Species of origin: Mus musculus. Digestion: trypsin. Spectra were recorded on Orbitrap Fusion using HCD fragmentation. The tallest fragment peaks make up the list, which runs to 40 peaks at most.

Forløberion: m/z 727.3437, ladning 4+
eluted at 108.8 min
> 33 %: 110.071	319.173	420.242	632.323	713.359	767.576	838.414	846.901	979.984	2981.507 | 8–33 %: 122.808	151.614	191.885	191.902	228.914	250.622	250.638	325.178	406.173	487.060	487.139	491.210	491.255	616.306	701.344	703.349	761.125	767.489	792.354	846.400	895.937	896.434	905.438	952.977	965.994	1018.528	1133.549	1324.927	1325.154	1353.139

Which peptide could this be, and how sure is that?
(tmtpro)-DPDC(cam)LLVATDRDPWHPLS(ph)DGSR (confidence 99%)

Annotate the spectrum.
319.173 = y3, 406.173 = y7++, 420.242 = b1, 632.323 = b3, 792.354 = b4, 905.438 = b5, 1018.528 = b6, 838.414 = b12++, 979.984 = b14++, 616.306 = y6-H3PO4, 713.359 = y7-H3PO4, 1133.549 = y10-H3PO4, 846.400 = y15-H3PO4++, 895.937 = y16-H3PO4++, 110.071 = immonium H, 846.901 = y15-H3PO4++ isotope, 896.434 = y16-H3PO4++ isotope